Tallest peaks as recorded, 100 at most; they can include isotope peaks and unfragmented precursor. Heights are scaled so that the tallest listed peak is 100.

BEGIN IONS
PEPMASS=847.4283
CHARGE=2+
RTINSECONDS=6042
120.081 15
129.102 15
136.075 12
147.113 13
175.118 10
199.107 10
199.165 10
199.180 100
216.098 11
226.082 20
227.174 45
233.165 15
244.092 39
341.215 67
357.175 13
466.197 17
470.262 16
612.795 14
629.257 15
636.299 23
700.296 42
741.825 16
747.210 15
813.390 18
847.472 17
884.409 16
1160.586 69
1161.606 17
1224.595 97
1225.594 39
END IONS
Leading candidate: IINEPTAAAIAYGM(ox)DK (probable)
Formula: C74H120N18O25S | Calculated mass: 1692.8393 Da | Precursor error: +1.6 ppm | Neutral mass: 1692.842 Da | Order not shown by the fragments: P5-A8, G13-D15
Ion assignments:
199.18: a2
1224.60: y12
1160.59: y12-CH4SO
341.22: b3
227.17: b2
700.30: y6
244.09: NE internal
1225.59: y12 M+1
636.30: y6-CH4SO
226.08: NE-H2O internal
813.39: y7
466.20: y4
470.26: b4
884.41: y8
629.26: y5
129.10: y1-H2O
612.80: y12^2+
357.18: INE internal
147.11: y1
136.08: immonium Y
216.10: NE-CO internal
199.11: PT internal

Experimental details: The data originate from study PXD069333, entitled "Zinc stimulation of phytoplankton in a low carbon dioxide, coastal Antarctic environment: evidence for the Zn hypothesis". Sample details: organism: marine phytoplankton community (marine metagenome); material: seawater particulate biomass on GFF filter; setting: coastal Antarctic surface ocean, shipboard incubation; treatment: iron. The proteins underwent trypsin digestion. MS/MS acquired on Orbitrap Fusion.